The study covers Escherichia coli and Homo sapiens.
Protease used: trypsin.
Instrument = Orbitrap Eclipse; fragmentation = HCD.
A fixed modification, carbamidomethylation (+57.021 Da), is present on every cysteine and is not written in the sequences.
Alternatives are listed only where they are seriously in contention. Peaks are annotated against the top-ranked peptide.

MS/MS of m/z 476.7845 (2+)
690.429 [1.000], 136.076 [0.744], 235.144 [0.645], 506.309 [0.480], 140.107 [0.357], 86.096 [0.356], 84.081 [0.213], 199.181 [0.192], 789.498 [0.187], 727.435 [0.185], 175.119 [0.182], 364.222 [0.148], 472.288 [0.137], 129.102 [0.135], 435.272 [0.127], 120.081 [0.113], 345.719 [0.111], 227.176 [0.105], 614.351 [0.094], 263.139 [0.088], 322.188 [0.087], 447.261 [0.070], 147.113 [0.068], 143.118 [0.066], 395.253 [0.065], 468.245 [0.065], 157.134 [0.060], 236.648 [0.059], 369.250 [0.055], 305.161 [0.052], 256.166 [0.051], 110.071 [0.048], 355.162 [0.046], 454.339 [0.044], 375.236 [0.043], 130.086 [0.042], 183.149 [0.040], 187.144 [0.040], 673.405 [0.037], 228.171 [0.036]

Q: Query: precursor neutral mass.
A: Taking the proton mass 1.00728 off the m/z and then multiplying by 2 gives 951.554 Da.

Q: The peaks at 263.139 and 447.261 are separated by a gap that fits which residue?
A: Gap 184.122: lysine (K) with propionylation, residue mass 184.121.

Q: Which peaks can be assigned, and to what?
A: 86.096 (imm L/I) | 120.081 (imm F) | 136.076 (imm Y) | 175.119 (y_1) | 228.171 (K[Propionyl]A-CO internal) | 235.144 (a_2) | 256.166 (K[Propionyl]A internal) | 263.139 (b_2) | 305.161 (y_2-NH3) | 322.188 (y_2) | 345.719 (y_5²⁺) | 369.250 (K[Propionyl]AL internal) | 395.253 (y_6²⁺) | 435.272 (y_3) | 447.261 (b_3) | 506.309 (y_4) | 614.351 (b_5-NH3) | 673.405 (y_5-NH3) | 690.429 (y_5) | 789.498 (y_6)

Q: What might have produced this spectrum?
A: {"YVK[Propionyl]ALFR": "90%"}